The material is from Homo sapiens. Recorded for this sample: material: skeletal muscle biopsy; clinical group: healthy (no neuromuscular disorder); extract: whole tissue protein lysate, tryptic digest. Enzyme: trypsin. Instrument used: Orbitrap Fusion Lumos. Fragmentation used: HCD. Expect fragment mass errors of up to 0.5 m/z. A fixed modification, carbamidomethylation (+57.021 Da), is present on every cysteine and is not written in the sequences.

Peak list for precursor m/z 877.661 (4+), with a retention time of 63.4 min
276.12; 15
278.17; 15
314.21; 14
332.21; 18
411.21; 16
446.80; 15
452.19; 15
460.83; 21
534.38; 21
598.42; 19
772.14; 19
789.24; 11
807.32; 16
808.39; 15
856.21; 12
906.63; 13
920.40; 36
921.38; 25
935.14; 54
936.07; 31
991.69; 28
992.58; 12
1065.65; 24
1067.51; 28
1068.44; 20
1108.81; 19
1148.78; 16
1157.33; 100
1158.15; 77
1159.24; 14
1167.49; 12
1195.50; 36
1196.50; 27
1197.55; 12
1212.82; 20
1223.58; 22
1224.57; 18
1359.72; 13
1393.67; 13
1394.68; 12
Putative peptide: FRCP(ox)ETLFQPSFIGMESAGIHETTYNSIMK (0.35)
Neutral mass: 3506.615 Da
Identified fragments: a2 at 276.12 | y2 at 278.17 | b7(2+) at 460.83 | b8(2+) at 534.38 | b9(2+) at 598.42 | b6-18 at 789.24 | b6 at 807.32 | y16(2+) at 906.63 | b7 at 920.40 | b7+i at 921.38 | y17(2+) at 935.14 | y18(2+) at 991.69 | b8 at 1067.51 | y20(2+) at 1108.81 | y21(2+) at 1157.33 | a9 at 1167.49 | b9 at 1195.50 | b9+i at 1196.50 | y10 at 1223.58 | y10+i at 1224.57 | y12 at 1393.67 | y12+i at 1394.68